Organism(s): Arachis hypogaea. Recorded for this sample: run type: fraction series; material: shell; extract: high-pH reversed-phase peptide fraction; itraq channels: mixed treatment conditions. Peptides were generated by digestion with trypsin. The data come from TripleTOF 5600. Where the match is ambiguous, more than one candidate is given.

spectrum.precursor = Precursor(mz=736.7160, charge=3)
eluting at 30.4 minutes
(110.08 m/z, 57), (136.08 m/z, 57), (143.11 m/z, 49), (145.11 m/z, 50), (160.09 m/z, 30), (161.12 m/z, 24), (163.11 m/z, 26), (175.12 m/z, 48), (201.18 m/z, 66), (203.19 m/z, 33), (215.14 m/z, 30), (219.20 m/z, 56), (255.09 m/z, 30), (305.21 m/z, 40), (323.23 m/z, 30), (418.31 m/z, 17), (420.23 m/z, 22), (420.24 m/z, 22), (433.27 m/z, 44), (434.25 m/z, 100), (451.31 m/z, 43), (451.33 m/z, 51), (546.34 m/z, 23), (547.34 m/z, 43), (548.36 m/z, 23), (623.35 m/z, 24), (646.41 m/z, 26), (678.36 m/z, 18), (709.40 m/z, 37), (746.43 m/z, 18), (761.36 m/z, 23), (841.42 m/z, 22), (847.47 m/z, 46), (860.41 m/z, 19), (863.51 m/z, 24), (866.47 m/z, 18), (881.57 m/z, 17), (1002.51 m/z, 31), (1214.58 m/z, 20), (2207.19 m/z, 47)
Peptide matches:
- [iTRAQ8plex]-EIVSNFPDHEIYATLR (90%)
Formula: C93[13C]7H154N25[15N]O30; Mass error: -12.1 ppm; Measured neutral mass: 2207.126 Da; Order not shown by the fragments: S4-N5, F6-I11, Y12-R16
Ion assignments:
434.25 → b1
547.34 → b2
623.35 → y5
646.41 → b3
847.47 → b5